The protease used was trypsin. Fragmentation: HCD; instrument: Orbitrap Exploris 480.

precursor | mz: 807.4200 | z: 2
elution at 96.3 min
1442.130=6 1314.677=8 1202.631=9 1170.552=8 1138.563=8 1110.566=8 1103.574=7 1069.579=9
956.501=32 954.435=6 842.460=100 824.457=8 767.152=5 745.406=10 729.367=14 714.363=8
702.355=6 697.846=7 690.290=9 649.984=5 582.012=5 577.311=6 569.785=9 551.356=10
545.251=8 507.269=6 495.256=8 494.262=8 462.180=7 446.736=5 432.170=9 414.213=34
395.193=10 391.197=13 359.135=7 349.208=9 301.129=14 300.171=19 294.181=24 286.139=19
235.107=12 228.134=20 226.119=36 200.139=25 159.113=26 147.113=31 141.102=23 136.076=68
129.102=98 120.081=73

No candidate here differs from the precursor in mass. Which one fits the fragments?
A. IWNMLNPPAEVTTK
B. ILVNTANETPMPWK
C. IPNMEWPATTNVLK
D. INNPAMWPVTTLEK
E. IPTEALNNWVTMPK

A fits best. The b and y ions that match come to 11 for A, 2 for B, 2 for C, 2 for D and 3 for E.

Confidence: 0.99
Peak labels: y(1)-H2O (129.102) | y(1) (147.113) | b(2) (300.171) | y(3) (349.208) | internal PPAE (395.193) | b(3) (414.213) | internal WNM (432.170) | internal PPAEV (494.262) | b(4) (545.251) | y(5) (577.311) | y(7) (745.406) | y(8)-H2O (824.457) | y(8) (842.460) | y(9) (956.501) | y(10) (1069.579) | y(12) (1314.677)